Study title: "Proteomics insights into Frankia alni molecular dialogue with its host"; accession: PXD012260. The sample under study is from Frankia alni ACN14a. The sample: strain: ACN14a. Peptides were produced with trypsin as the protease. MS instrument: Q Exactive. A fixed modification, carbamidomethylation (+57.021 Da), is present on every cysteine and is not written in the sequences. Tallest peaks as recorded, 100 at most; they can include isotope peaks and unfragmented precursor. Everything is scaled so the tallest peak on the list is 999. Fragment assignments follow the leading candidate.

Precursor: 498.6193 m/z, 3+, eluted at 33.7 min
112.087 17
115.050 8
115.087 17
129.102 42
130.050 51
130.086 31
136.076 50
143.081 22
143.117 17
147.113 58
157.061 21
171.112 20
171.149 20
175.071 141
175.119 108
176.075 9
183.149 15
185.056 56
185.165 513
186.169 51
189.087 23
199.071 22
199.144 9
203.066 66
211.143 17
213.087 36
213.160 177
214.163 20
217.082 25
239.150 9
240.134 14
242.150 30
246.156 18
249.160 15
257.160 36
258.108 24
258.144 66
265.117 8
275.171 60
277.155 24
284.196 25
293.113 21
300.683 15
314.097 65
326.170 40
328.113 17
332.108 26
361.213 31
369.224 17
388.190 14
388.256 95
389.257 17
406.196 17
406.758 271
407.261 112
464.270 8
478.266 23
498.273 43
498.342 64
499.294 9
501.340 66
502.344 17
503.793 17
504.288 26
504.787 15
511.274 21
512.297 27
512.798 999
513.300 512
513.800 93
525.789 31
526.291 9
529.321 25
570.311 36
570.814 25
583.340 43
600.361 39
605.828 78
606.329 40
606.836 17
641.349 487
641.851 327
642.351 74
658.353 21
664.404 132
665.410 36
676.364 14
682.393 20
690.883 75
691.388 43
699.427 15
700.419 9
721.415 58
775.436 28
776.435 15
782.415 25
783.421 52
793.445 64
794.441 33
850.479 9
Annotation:
  175.119 y1
  529.321 y4
  600.361 y5
  300.683 y5^2
  699.427 y6
  406.758 y7^2
  464.270 y8^2
  512.798 y9^2
  570.311 y10^2
  605.828 y11^2
  641.349 y12^2
  690.883 y13^2
  213.160 b2
  284.196 b3
  512.297 y4-NH3
  682.393 y6-NH3
  503.793 y9-H2O^2
  504.288 y9-NH3^2
  185.165 a2
  115.087 int(AA-CO)
  143.081 int(AA)
  143.117 int(VA-CO)
  171.112 int(VA)
  213.087 int(DP)
  242.150 int(VAA)
  258.108 int(AAD)
  326.170 int(PDL)
  328.113 int(DPD)
  112.087 imm(R-NH3)
  186.169 a2 isotope
  214.163 b2 isotope
  407.261 y7^2 isotope
  504.787 y9-NH3^2 isotope
  513.300 y9^2 isotope
  513.800 y9^2 2nd isotope
  570.814 y10^2 isotope
  606.329 y11^2 isotope
  606.836 y11^2 2nd isotope
  641.851 y12^2 isotope
  642.351 y12^2 2nd isotope
  691.388 y13^2 isotope
Peptide candidates:
1. LVAADPDLVAPTRR, 99%
Modifications: none
Elemental formula: C65H112N20O20
Monoisotopic mass: 1492.8362 Da
Precursor mass error: -0.1 ppm
Share of listed intensity explained: 69%
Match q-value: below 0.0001
From protein: Serine/threonine protein phosphatase (FRAAL0280, Q0RTY8)
Location: 759-772
Taxon: Frankia alni
Measured neutral mass: 1492.836 Da
Order not shown by the fragments: P11-R13
Probably mixed in: DSEYLLQK [z=2] - y1 147.113, b2 203.066, y2 275.171, b3 332.108, y3 388.256, y4 501.340, y5 664.404, y6 793.445